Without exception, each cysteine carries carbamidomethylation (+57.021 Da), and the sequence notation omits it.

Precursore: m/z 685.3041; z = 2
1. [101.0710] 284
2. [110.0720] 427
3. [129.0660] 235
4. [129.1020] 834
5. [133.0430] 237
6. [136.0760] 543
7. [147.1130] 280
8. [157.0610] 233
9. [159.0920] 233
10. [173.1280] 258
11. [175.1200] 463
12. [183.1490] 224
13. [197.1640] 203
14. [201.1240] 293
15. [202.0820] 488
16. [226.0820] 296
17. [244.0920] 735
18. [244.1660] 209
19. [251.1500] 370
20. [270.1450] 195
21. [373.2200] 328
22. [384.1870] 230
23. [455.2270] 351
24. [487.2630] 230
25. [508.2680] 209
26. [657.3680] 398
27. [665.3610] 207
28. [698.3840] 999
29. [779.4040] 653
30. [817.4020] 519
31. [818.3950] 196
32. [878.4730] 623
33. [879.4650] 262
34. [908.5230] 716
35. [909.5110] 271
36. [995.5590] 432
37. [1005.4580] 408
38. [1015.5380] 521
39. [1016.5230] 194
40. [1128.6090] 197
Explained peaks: 373.2200 y3 +PSR[Methyl], 487.2630 y4 +N, 657.3680 y6 +AV, 817.4020 y7 +C, 1005.4580 y9 +GM, 202.0820 b2 +SN, 133.0430 imm C(cam), 136.0760 imm Y
Proposed peptides:
* SNYGMCAVNPSR[Methyl], more likely than not
Measured neutral mass: 1368.594 Da

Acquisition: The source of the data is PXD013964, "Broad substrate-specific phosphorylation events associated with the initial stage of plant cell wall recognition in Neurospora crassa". The sample under study is from Neurospora crassa. Sample details: strain: FGSC 2489; genotype: wild type; medium: Vogel's salts, pre-grown on 2% sucrose; treatment: D-galacturonic acid + L-rhamnose; dose: 1 mM each; time: 2 minute. Digestion protease: trypsin. Tandem mass spectra were obtained on Q Exactive.